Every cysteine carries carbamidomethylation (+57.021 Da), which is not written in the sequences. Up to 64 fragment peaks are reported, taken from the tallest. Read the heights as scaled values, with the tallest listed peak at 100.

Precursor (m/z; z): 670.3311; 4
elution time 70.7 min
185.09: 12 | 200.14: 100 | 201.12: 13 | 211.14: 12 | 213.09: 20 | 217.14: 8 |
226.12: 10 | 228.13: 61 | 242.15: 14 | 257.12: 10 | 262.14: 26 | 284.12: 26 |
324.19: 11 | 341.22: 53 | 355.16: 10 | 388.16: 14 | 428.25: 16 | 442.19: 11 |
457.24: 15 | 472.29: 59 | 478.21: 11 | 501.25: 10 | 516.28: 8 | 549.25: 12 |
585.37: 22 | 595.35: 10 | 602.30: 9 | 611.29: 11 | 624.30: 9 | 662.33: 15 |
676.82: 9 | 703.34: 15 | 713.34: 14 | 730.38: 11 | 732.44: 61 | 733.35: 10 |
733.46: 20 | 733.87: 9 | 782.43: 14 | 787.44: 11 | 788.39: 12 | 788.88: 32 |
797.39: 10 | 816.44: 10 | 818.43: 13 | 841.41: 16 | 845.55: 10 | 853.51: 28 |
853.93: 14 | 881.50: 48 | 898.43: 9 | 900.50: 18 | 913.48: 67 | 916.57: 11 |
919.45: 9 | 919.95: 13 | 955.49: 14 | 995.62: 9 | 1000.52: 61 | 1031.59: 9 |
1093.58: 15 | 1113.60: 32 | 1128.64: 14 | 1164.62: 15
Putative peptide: SPQESLAQMIQLMHEHGVLATDDK
How sure: very strong, 99%
Alternative assignments: none
Modifications: none
Theoretical neutral mass: 2677.2840 Da
Mass error: +4.2 ppm
Explained intensity: 28%
Bond coverage: 15 of 23
Stretches of unproven order: S1-P2, Q3-E4, S5-A7, H14-E15, G17-V18, T21-D22, D23-K24
Marked peaks: b2 at 185.09, y2 at 262.14, GVLA internal at 341.22, PQE internal at 355.16, b4 at 442.19, y4 at 478.21, QMIQ internal at 501.25, y5 at 549.25, y11-H2O^2 at 602.30, y11^2 at 611.29, b6-H2O at 624.30, y6 at 662.33, y12^2 at 676.82, b7 at 713.34, y13^2 at 733.35, y14-H2O^2 at 788.39, b14-H2O^2 at 788.88, y14^2 at 797.39, y8 at 818.43, b8 at 841.41, y15^2 at 853.93, y16^2 at 919.45, y16^2 isotope at 919.95, y9 at 955.49

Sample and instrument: Protease used: trypsin. Fragmented by HCD.